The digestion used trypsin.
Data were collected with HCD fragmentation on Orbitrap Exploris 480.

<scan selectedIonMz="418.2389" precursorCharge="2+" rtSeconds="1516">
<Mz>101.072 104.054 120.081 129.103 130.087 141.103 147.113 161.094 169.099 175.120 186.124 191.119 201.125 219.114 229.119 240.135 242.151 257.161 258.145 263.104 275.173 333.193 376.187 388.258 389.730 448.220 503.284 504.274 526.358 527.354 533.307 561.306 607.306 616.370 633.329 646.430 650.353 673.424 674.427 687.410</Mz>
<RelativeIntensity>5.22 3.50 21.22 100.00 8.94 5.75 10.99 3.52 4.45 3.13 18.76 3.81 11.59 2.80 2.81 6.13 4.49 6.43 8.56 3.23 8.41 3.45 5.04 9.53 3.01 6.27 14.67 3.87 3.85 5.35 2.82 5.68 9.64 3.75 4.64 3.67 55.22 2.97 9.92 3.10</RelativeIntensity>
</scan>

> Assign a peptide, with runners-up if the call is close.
{"GKFDIQK": "99%"}

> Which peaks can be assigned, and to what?
147.113 is y1 | 275.173 is y2 | 388.258 is y3 | 503.284 is y4 | 650.353 is y5 | 389.730 is y6^2 | 186.124 is b2 | 333.193 is b3 | 448.220 is b4 | 561.306 is b5 | 129.103 is y1-H2O | 130.087 is y1-NH3 | 257.161 is y2-H2O | 258.145 is y2-NH3 | 633.329 is y5-NH3 | 169.099 is b2-NH3 | 533.307 is a5 | 201.125 is DI-CO internal | 229.119 is DI internal | 242.151 is IQ internal | 263.104 is FD internal | 376.187 is FDI internal | 101.072 is Imm-Q | 120.081 is Imm-F